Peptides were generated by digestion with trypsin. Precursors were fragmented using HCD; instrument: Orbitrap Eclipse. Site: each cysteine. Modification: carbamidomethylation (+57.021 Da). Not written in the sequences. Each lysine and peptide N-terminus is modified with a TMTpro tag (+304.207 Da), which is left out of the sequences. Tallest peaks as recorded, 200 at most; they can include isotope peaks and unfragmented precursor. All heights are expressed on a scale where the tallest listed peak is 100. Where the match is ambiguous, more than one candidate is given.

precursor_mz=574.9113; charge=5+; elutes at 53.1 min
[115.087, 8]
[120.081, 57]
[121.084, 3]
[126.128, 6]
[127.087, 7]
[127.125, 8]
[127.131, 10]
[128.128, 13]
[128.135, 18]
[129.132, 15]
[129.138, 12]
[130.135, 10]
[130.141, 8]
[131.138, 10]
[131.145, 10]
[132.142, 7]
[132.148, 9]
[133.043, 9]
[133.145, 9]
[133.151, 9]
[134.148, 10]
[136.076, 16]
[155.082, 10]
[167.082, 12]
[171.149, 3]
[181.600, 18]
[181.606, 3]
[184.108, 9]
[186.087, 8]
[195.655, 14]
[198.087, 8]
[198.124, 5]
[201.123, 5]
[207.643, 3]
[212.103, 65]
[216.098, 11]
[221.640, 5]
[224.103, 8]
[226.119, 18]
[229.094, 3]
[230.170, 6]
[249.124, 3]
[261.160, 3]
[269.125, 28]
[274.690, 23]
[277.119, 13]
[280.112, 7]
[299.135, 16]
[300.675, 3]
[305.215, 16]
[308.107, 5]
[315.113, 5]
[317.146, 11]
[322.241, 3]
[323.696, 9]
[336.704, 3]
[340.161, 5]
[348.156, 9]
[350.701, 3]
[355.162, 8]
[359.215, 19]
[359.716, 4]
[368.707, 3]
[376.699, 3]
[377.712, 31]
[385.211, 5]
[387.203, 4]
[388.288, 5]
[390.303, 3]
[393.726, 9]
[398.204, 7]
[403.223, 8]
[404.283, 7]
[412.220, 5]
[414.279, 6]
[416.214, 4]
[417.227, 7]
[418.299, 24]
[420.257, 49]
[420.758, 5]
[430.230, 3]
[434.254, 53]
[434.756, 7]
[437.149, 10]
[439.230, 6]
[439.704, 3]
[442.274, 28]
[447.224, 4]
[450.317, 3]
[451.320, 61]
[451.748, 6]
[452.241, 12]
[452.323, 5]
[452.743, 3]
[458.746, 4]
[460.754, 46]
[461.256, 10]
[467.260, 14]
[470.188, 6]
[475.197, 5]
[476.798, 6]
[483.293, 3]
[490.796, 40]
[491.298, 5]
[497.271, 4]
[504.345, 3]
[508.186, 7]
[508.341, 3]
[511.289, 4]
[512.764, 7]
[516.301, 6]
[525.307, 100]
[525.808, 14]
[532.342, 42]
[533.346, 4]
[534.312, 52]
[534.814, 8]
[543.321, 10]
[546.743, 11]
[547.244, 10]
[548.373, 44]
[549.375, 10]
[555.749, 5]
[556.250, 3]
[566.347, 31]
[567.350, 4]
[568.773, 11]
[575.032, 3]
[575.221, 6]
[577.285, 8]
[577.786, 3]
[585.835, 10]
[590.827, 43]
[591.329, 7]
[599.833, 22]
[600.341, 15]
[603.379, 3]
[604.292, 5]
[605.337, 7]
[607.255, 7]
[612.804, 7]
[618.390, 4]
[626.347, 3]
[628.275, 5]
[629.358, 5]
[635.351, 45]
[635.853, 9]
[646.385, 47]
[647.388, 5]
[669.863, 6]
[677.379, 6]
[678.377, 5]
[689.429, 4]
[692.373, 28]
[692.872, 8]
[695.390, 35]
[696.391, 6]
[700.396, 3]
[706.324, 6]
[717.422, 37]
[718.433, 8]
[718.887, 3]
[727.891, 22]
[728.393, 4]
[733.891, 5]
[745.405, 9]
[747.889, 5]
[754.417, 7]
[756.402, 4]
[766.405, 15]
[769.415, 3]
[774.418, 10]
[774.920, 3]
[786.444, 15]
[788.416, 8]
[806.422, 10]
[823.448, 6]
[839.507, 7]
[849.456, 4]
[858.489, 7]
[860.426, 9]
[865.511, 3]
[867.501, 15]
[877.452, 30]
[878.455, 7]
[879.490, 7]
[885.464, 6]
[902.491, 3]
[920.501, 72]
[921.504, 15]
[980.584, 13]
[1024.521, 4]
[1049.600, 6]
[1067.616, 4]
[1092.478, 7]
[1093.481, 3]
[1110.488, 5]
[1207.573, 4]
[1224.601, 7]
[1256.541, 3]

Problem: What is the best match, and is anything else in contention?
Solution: INNACFEAVVVTNTIPQEDK
ID confidence: 99%
Other candidates: none in contention

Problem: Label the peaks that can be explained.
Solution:
451.320: y1 +K
566.347: y2 +D
695.390: y3 +E
823.448: y4 +Q
920.501: y5 +P
460.754: y5(2+)
418.299: b1 +I
532.342: b2 +N
646.385: b3 +N
717.422: b4 +A
877.452: b5 +C
1024.521: b6 +F
1224.601: b8 +EA
677.379: y3-H2O
806.422: y4-NH3
403.223: y4-H2O(2+)
902.491: y5-H2O
451.748: y5-H2O(2+)
452.241: y5-NH3(2+)
629.358: b3-NH3
700.396: b4-NH3
860.426: b5-NH3
1207.573: b8-NH3
390.303: a1
504.345: a2
618.390: a3
689.429: a4
849.456: a5
299.135: internal-TNT-H2O
317.146: internal-TNT
348.156: internal-FEA
355.162: internal-PQE
416.214: internal-VTNT
430.230: internal-TNTI
437.149: internal-CFE
447.224: internal-FEAV
470.188: internal-PQED
508.186: internal-ACFE
120.081: F immonium
133.043: C(cam) immonium
305.215: tag ion
126.128: tag reporter
127.125: tag reporter
127.131: tag reporter
128.128: tag reporter
128.135: tag reporter
129.132: tag reporter
129.138: tag reporter
130.135: tag reporter
130.141: tag reporter
131.138: tag reporter
131.145: tag reporter
132.142: tag reporter
132.148: tag reporter
133.145: tag reporter
133.151: tag reporter
134.148: tag reporter
121.084: F immonium 13C
452.323: y1 13C
452.743: y5-NH3(2+) 13C
461.256: y5(2+) 13C
533.346: b2 13C
567.350: y2 13C
647.388: b3 13C
678.377: y3-H2O 13C
696.391: y3 13C
878.455: b5 13C
921.504: y5 13C

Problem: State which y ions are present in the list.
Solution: y1, y2, y3, y4 and y5.

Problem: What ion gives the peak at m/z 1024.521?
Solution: m/z 1024.521: b6, the first 6 residues (INNACF), charge 1+.

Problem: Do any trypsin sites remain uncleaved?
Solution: No missed sites.